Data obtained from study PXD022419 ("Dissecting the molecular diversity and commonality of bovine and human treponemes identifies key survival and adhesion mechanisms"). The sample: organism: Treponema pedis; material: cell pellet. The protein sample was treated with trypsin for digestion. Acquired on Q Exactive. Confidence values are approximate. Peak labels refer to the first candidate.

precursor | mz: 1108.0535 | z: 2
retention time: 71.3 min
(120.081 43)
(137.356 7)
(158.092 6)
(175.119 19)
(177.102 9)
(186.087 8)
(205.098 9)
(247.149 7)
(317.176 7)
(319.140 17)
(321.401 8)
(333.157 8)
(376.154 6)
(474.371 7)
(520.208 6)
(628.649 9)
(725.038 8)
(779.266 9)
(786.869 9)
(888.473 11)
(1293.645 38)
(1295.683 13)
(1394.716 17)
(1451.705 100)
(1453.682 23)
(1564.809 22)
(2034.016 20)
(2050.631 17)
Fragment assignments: y1 +R 175.119, y11 1293.645, y12 +T 1394.716, y14 +LG 1564.809, b2 +GF 205.098, b3 +N 319.140, y1-NH3 158.092, a2 177.102, internal-NA 186.087, internal-FNA 333.157, Imm-F 120.081
Assignment: GFNAFNLGTGQGYSVWEIVR
Confidence: 90%
Could also be: none in contention
PTMs: none
Chemical formula: C102H147N27O29
Error: +3.0 ppm
Intensity explained: 42%
Cleavages seen: 6 of 19
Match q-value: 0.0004
From protein: UDP-glucose 4-epimerase (galE, S5ZXG7)
Order taken from the database: G1-F2, A4-N6, L7-G8, G10-V19